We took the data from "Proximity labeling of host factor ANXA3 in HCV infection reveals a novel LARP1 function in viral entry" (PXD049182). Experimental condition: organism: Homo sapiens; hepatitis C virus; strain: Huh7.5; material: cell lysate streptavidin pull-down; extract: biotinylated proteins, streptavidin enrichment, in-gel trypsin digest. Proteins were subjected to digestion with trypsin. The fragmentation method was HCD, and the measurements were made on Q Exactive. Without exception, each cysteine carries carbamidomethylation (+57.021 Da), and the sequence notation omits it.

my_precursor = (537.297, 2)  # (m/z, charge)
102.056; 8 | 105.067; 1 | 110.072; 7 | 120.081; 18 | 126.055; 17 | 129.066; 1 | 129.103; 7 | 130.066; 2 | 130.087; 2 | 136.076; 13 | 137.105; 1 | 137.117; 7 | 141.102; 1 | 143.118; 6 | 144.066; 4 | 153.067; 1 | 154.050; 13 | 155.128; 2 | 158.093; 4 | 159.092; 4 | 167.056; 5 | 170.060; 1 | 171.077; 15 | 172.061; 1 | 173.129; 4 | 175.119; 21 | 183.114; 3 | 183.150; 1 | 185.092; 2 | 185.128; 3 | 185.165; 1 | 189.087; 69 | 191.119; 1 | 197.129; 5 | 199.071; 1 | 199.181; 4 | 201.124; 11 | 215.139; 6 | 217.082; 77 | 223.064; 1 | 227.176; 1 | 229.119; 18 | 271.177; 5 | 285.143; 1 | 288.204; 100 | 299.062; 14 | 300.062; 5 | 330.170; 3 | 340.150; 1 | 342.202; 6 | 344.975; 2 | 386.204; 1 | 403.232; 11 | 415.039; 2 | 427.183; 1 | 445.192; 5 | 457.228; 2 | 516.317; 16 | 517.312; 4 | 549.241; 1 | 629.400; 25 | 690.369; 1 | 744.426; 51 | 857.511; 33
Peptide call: SEIDLLDIR
Match probability: 99%
Calculated monoisotopic mass: 1072.5764 Da
Backbone bonds with an ion: 7 of 8
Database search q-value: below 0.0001
Protein: Annexin A3 (ANXA3, P12429)
Protein positions: 280-288
Precursor neutral mass: 1072.579 Da
Order taken from the database: S1-E2
Explained peaks:
m/z 288.204: y2
m/z 217.082: b2
m/z 189.087: a2
m/z 744.426: y6
m/z 857.511: y7
m/z 629.400: y5
m/z 175.119: y1
m/z 229.119: ID internal
m/z 516.317: y4
m/z 403.232: y3
m/z 201.124: ID-CO internal
m/z 102.056: imm. E
m/z 342.202: IDL internal
m/z 445.192: b4
m/z 271.177: y2-NH3
m/z 199.181: LL-CO internal
m/z 158.093: y1-NH3
m/z 330.170: b3
m/z 457.228: DLLD internal
m/z 386.204: y3-NH3
m/z 227.176: LL internal
m/z 427.183: b4-H2O
m/z 199.071: b2-H2O